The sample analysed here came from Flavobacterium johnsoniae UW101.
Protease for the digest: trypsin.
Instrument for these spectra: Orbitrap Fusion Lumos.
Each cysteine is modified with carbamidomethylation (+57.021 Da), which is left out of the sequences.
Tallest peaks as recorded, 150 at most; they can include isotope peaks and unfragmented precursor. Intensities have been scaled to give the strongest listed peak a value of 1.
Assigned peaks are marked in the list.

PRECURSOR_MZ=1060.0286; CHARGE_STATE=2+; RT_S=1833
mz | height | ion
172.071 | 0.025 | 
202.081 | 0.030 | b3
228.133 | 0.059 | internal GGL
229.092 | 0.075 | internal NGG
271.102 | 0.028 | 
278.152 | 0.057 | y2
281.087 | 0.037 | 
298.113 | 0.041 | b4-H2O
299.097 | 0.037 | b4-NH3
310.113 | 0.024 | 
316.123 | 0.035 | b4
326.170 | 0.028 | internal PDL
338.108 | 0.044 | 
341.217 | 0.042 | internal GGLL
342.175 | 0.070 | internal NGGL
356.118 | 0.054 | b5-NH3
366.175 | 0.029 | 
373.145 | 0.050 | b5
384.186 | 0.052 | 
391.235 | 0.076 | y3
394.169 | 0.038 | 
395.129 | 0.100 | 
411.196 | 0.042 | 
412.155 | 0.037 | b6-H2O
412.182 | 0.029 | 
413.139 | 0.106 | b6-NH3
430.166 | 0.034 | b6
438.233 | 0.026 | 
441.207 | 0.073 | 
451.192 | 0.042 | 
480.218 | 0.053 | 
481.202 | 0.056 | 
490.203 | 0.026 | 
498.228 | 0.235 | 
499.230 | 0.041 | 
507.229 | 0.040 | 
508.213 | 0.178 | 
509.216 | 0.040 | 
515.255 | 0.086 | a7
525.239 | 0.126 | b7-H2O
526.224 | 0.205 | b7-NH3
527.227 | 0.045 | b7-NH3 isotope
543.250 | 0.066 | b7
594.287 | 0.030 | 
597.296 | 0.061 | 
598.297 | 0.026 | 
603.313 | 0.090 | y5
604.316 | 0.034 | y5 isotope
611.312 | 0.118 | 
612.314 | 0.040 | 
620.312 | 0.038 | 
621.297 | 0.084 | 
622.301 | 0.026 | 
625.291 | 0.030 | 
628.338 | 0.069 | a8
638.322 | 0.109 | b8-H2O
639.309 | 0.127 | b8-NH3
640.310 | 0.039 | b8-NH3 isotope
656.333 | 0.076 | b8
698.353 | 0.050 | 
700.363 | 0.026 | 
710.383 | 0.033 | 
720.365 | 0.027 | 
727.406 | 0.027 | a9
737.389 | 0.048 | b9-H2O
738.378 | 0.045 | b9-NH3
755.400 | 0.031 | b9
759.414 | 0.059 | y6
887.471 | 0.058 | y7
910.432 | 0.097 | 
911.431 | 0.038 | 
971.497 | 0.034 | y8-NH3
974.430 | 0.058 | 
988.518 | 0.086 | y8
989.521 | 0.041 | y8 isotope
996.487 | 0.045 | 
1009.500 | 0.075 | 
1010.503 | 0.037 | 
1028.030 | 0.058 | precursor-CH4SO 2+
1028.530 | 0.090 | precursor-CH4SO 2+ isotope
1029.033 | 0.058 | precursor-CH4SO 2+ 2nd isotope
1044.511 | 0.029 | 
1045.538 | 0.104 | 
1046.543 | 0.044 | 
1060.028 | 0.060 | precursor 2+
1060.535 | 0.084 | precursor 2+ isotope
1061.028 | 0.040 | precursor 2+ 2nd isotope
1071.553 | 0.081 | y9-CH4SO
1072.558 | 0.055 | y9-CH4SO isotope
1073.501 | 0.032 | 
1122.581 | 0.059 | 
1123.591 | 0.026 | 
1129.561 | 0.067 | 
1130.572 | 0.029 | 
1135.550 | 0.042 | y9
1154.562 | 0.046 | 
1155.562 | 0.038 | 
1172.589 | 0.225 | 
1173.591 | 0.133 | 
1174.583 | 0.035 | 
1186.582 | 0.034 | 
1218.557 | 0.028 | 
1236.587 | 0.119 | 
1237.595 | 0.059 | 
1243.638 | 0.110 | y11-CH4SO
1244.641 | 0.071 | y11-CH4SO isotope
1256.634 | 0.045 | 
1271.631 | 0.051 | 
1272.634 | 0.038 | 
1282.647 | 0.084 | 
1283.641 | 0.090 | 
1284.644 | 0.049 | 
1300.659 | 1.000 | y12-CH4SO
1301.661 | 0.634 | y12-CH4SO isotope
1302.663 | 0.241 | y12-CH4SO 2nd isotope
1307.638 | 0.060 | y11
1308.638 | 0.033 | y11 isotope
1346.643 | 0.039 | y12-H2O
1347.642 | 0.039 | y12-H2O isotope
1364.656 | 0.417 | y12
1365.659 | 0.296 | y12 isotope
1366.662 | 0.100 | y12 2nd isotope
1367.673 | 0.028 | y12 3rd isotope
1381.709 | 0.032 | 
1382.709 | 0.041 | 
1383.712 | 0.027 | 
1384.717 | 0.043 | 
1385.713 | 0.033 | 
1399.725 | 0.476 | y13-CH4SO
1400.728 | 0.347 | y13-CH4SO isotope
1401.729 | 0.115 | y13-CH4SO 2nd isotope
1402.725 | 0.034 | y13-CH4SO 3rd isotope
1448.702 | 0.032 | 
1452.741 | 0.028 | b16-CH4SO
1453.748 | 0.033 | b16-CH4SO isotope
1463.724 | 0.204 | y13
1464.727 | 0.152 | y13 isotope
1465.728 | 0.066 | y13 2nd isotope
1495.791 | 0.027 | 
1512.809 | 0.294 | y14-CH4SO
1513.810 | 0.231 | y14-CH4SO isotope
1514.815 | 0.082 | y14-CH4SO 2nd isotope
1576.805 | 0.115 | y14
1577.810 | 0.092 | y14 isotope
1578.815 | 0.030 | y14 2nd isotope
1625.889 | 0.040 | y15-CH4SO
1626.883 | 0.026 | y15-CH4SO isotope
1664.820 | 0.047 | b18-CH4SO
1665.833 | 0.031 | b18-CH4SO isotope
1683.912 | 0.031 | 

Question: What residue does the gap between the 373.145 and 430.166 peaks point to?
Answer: Spacing 57.021 -> glycine (G), residue mass 57.021.

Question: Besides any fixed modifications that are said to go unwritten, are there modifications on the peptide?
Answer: Yes, report oxidation on M13.

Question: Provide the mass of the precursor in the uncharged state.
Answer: M = (m/z − 1.00728) × 2 = 2118.043 Da.

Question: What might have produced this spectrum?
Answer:
1. GGSNGGLLVGATM(+15.99)TQRPDLMK (prob. 0.99)

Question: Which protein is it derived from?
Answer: prolyl oligopeptidase (Fjoh_1313, A5FKD2), residues 547 to 567.

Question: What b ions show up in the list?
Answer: b3, b4, b5, b6, b7, b8 and b9.

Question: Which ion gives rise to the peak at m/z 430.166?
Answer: The ion observed at m/z 430.166 is b6. It represents the first 6 residues (GGSNGG), charge 1+.